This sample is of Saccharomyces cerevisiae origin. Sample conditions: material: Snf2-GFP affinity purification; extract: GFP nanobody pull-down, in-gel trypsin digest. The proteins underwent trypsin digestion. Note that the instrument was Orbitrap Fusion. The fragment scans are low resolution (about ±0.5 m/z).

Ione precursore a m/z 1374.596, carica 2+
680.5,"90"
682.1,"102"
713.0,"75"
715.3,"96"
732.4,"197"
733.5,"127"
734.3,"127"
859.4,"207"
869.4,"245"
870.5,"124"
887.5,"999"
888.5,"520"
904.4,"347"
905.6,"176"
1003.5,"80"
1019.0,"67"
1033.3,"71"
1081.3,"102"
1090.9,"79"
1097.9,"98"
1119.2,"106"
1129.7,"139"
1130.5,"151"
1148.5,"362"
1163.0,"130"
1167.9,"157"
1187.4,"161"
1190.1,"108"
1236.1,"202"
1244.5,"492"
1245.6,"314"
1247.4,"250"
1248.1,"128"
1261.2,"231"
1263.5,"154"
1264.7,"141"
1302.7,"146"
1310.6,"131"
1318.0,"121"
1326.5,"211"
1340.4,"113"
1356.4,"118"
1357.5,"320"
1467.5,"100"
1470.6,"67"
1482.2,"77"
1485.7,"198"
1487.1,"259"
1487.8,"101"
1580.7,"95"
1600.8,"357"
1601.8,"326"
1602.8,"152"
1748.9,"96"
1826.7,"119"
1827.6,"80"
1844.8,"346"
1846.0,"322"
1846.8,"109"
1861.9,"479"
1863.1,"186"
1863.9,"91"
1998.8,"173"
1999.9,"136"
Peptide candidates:
1) KYDEITHPPSTTDDEN(deam)GDKNDNGGK [0.95]
Modifications: deamidation on N16 | Molecular formula: C112H170N32O49 | Calculated monoisotopic mass: 2747.1794 Da | Explained intensity: 55% | Protein match: SWI/SNF complex subunit SWI3 (SWI3, P32591) | Location: 463-487 | Residues the ladder does not order: Y2-T6, P8-S10, T11-D13, E15-N16, G17-N22, G23-K25
Fragment annotation: {"y7-NH3": 715.3, "y7 or b6-H2O": 732.4, "a7": 859.4, "b7-H2O": 869.4, "b7": 887.5, "b7 iso1": 888.5, "y9": 904.4, "y9 iso1": 905.6, "y11-H2O": 1130.5, "y11": 1148.5, "b22^2": 1244.5, "y12": 1263.5, "y24^2": 1310.6, "b13": 1485.7, "y15": 1580.7, "b14": 1600.8, "b14 iso1": 1601.8, "b16-H2O": 1826.7, "b16-H2O iso1": 1827.6, "b16": 1844.8, "b16 iso1": 1846.0, "y18": 1861.9, "y18 iso1": 1863.1, "y19": 1998.8}